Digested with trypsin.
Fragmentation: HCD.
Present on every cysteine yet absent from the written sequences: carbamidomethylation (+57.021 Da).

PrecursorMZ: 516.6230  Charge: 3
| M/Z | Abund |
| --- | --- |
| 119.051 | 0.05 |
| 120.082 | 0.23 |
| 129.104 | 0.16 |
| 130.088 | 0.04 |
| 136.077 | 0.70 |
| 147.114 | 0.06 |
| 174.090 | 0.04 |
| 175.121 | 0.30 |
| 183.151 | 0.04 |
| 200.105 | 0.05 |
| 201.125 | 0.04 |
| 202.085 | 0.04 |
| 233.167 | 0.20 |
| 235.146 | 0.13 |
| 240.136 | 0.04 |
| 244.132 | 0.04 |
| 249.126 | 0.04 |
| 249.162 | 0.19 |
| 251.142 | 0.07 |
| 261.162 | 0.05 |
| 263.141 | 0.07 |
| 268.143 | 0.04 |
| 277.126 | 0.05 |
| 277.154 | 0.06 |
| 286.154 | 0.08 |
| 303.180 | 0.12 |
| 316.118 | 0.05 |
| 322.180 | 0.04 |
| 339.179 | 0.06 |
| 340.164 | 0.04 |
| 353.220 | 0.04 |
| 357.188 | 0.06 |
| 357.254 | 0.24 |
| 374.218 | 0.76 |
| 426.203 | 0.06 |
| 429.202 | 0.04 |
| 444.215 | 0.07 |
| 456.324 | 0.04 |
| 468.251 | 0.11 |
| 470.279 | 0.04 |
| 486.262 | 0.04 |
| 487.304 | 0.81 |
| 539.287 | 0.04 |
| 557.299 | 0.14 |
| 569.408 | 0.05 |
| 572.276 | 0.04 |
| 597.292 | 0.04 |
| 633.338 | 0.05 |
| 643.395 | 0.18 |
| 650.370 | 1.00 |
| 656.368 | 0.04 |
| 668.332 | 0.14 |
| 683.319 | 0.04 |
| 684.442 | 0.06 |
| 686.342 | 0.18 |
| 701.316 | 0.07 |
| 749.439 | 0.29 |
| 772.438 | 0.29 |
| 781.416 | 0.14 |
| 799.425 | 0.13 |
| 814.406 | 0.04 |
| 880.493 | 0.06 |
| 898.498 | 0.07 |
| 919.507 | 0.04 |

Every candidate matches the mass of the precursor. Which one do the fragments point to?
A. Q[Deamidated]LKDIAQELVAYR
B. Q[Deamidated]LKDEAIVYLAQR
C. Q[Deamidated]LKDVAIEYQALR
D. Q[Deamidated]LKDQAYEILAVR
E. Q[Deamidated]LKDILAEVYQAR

Select B (Q[Deamidated]LKDEAIVYLAQR). Series b and y, matched ions: 2 for A, 10 for B, 6 for C, 2 for D and 3 for E.

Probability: 0.98
Fragment ions:
m/z 175.12: y1
m/z 303.18: y2
m/z 374.22: y3
m/z 487.30: y4
m/z 650.37: y5
m/z 749.44: y6
m/z 486.26: b4
m/z 686.34: b6
m/z 799.43: b7
m/z 898.50: b8
m/z 286.15: y2-NH3
m/z 357.19: y3-NH3
m/z 470.28: y4-NH3
m/z 633.34: y5-NH3
m/z 353.22: b3-H2O
m/z 468.25: b4-H2O
m/z 597.29: b5-H2O
m/z 668.33: b6-H2O
m/z 781.42: b7-H2O
m/z 880.49: b8-H2O
m/z 200.11: internal AQ
m/z 235.15: internal VY-CO
m/z 244.13: internal KD
m/z 263.14: internal VY
m/z 316.12: internal DEA
m/z 429.20: internal DEAI
m/z 444.22: internal KDEA
m/z 136.08: Imm-Y